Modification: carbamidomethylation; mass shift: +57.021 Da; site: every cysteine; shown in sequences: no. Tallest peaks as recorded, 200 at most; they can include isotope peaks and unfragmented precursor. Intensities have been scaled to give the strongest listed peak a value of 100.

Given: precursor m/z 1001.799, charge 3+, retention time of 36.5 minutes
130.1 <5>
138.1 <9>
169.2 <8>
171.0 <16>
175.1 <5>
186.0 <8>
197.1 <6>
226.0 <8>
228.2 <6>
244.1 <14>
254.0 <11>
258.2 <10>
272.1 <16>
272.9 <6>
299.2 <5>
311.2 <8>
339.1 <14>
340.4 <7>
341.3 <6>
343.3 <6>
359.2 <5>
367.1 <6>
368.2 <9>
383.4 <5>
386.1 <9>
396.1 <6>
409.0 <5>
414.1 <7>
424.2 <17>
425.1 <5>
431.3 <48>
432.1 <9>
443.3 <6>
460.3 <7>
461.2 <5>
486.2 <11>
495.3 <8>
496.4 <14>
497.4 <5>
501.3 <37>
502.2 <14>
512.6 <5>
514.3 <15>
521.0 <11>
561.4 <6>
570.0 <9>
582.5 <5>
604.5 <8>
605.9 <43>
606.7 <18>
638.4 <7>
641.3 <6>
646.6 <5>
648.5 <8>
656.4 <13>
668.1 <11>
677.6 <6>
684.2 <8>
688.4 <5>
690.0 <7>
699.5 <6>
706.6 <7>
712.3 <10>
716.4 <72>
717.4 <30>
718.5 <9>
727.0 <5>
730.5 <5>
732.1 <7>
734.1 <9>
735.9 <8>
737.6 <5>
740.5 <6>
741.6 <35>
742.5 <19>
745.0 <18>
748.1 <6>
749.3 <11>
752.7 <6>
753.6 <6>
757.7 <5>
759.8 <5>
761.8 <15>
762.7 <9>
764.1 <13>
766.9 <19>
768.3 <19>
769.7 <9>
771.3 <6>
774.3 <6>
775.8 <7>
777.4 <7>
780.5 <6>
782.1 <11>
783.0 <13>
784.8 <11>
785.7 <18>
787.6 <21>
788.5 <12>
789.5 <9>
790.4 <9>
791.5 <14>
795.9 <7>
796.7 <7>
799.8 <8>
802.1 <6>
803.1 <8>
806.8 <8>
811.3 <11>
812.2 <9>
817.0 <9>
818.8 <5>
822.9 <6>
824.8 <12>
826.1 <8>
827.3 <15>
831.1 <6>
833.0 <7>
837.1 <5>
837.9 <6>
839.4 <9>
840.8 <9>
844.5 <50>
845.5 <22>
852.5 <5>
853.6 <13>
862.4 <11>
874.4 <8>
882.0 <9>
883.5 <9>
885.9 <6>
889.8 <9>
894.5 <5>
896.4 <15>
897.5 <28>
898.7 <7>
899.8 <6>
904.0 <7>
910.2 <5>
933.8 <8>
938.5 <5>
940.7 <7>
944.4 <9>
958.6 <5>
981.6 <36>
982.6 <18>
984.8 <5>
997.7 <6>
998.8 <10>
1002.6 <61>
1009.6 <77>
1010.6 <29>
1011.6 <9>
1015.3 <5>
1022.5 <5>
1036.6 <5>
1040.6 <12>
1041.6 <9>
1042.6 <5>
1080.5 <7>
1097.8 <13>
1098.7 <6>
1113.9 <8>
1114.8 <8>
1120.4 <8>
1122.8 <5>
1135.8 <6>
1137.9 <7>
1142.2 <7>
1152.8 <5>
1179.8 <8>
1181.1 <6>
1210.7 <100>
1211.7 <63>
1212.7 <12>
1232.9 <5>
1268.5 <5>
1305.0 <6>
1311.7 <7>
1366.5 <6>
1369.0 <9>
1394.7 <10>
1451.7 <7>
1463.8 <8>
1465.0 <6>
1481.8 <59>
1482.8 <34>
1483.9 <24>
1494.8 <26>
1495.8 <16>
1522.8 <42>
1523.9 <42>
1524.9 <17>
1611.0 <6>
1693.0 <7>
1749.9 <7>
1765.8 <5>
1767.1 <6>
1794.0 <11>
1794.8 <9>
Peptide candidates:
- GDRGDP(ox)GPAGLP(ox)GSQGAP(ox)GTP(ox)GPVGAP(ox)GDAGQR, 70%
Matched peaks: 311.2 b3-H2O, 343.3 y3-NH3, 368.2 b4-H2O, 431.3 y4, 432.1 y4 isotope, 501.3 b5, 502.2 b5 isotope, 521.0 y11^2, 605.9 y13^2, 656.4 y14^2, 716.4 y7, 717.4 y7 isotope, 741.6 y16^2, 761.8 b17^2, 787.6 y8, 788.5 y8 isotope, 839.4 b9, 844.5 y9, 845.5 y9 isotope, 896.4 b10, 897.5 b20^2, 1009.6 b11, 1010.6 b11 isotope, 1040.6 y11, 1041.6 y11 isotope, 1210.7 y13, 1211.7 y13 isotope, 1311.7 y14, 1394.7 b15, 1451.7 b16, 1463.8 y16-H2O, 1481.8 y16, 1482.8 y16 isotope, 1522.8 b17, 1523.9 b17 isotope, 1693.0 b19, 1794.0 b20, 1794.8 b20 isotope

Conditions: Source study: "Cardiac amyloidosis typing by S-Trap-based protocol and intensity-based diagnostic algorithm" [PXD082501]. Sample origin: Homo sapiens. Experimental condition: material: endomyocardial biopsy, amyloid-rich microdissected area; clinical group: cardiac amyloidosis; extract: S-Trap tryptic digest. Digested with trypsin. Instrument = Orbitrap Fusion; fragmentation = HCD. Fragment m/z values are accurate only to about 0.5.